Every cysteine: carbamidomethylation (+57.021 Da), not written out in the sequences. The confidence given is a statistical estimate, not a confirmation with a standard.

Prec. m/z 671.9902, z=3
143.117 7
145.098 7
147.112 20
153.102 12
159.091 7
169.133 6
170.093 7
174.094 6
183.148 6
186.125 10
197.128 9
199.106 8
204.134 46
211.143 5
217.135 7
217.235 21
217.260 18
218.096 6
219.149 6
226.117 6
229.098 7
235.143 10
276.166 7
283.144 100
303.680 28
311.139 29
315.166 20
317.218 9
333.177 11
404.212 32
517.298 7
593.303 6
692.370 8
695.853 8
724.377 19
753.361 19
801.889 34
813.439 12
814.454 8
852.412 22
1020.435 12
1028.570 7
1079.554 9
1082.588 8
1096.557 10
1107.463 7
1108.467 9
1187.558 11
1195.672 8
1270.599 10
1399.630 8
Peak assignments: {"y1 +K": 147.112, "y2 +G": 204.134, "y3 +E": 333.177, "y4 +A": 404.212, "y5 +L": 517.298, "y12^2": 695.853, "y13^2 +D": 753.361, "y14^2 +P": 801.889, "y15^2 +T": 852.412, "b2 +FY": 311.139, "y2-18": 186.125, "y3-18": 315.166, "a2": 283.144, "int. TP": 199.106, "Imm-W": 159.091}
Call: FYTPDSLDRESWLAEGK (0.99)
Modifications: none
Calculated monoisotopic mass: 2012.9480 Da
Precursor mass error: +0.4 ppm
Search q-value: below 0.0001
Organism: Streptococcus mutans
Neutral mass: 2012.949 Da

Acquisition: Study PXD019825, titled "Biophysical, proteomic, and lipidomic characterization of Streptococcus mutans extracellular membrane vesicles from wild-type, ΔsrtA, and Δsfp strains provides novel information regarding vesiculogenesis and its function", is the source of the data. Species: Streptococcus mutans serotype C. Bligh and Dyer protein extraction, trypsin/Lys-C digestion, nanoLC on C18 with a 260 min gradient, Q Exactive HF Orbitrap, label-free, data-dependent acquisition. Conditions of this sample: material: cytoplasmic membrane; medium: Terleckyj defined medium; genotype: wild type. Protein cleavage by trypsin. Which instrument? Q Exactive HF.